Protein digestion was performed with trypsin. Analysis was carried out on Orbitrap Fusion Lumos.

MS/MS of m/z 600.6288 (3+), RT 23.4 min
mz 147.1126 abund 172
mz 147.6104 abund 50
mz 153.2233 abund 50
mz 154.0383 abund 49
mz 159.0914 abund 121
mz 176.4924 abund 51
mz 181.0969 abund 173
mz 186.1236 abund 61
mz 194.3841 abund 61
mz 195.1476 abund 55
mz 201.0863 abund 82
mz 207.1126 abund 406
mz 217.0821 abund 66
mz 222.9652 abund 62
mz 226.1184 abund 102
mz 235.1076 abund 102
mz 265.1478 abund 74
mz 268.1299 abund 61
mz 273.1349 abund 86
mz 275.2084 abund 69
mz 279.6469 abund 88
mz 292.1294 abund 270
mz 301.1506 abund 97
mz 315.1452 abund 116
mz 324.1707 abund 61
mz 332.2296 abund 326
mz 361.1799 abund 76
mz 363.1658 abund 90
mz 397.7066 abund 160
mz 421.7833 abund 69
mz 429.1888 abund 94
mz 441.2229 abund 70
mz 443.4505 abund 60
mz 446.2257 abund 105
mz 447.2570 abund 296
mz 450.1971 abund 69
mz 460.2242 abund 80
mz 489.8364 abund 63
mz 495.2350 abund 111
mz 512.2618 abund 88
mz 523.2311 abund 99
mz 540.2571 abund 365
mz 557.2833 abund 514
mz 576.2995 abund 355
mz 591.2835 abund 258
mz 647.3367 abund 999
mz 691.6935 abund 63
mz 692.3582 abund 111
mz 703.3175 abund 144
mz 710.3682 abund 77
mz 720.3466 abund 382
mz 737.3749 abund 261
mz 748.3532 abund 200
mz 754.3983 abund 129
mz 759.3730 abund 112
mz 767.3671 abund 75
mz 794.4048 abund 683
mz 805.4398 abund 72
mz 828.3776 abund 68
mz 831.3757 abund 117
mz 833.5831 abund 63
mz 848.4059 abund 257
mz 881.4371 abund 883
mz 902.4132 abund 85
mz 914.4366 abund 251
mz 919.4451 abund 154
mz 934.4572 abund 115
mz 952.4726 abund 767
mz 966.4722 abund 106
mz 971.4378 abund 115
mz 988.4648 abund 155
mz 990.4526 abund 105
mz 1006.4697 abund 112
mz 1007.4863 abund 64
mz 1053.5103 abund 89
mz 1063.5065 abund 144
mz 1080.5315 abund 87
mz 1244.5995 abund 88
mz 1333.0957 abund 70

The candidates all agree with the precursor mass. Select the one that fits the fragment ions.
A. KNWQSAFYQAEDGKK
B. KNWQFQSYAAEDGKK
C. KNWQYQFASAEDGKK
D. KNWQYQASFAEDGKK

Best fit: D
Matches among the b and y ions: 8 for A, 12 for B, 12 for C and 19 for D.

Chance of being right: 0.99
Annotated peaks: y1 = 147.1126, y2 = 275.2084, y3 = 332.2296, y4 = 447.2570, y5 = 576.2995, y6 = 647.3367, y6++ = 324.1707, y7 = 794.4048, y7++ = 397.7066, y8 = 881.4371, y8++ = 441.2229, y9 = 952.4726, y10 = 1080.5315, b4 = 557.2833, b5 = 720.3466, b6 = 848.4059, b7 = 919.4451, b7++ = 460.2242, b8 = 1006.4697, y5-H2O++ = 279.6469, y9-H2O = 934.4572, y10-NH3 = 1063.5065, b2-NH3 = 226.1184, b4-NH3 = 540.2571, b5-NH3 = 703.3175, b6-NH3 = 831.3757, b7-NH3 = 902.4132, b8-H2O = 988.4648, int(GK) = 186.1236, int(AE) = 201.0863, int(SF-CO) = 207.1126, int(SF) = 235.1076, int(QY) = 292.1294, int(DGK) = 301.1506, int(WQ) = 315.1452, int(YQA) = 363.1658, int(NWQ) = 429.1888, int(YQAS) = 450.1971, imm. W = 159.0914